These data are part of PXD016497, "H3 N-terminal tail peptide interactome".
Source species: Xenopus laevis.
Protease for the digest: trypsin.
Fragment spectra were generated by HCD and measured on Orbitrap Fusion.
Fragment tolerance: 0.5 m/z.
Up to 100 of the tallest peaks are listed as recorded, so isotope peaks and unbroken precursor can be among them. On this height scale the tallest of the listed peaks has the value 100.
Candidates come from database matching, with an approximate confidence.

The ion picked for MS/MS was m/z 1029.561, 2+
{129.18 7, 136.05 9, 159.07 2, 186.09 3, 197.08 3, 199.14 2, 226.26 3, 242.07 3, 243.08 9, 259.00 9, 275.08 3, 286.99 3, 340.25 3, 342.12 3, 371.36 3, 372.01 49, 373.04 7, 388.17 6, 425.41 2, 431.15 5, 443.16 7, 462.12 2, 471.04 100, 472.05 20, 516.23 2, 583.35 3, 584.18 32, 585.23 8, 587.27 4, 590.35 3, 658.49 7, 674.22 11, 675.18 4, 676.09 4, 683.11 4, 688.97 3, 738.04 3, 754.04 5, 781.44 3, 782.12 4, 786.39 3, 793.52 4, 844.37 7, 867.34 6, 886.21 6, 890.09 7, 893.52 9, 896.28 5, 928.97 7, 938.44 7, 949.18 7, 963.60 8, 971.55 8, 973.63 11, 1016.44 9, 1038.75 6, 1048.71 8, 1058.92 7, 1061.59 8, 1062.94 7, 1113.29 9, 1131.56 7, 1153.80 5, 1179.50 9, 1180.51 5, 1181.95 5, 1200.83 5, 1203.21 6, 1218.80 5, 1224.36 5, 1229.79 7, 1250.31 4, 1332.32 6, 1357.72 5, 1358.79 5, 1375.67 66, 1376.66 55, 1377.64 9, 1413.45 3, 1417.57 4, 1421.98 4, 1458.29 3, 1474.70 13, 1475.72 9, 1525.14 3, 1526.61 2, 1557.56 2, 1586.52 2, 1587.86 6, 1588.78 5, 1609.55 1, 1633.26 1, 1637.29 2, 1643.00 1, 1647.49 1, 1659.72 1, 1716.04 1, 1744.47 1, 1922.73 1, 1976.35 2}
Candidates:
- (ac)-AEEVIVPVYATGISAQLQK, 0.99
Theoretical neutral mass: 2057.1045 Da | Backbone bonds with an ion: 14 of 18 | Observed mass: 2057.107 Da | Order not shown by the fragments: A1-E2, P7-V8, G12-I13, Q18-K19
Ions assigned: immonium Y at 136.05, b2+ at 243.08, y2+ at 275.08, b3+ at 372.01, b3+ M+1 at 373.04, y3+ at 388.17, a4+ at 443.16, b4+ at 471.04, b4+ M+1 at 472.05, y4+ at 516.23, b5+ at 584.18, b5+ M+1 at 585.23, y5+ at 587.27, y11++ at 590.35, y6+ at 674.22, y6+ M+1 at 675.18, b6+ at 683.11, y8+ at 844.37, y10+ at 1016.44, b10+ at 1113.29, y11+ at 1179.50, y11+ M+1 at 1180.51, y13-H2O+ at 1357.72, y13+ at 1375.67, y13+ M+1 at 1376.66, y14+ at 1474.70, y14+ M+1 at 1475.72, y15+ at 1587.86, y15+ M+1 at 1588.78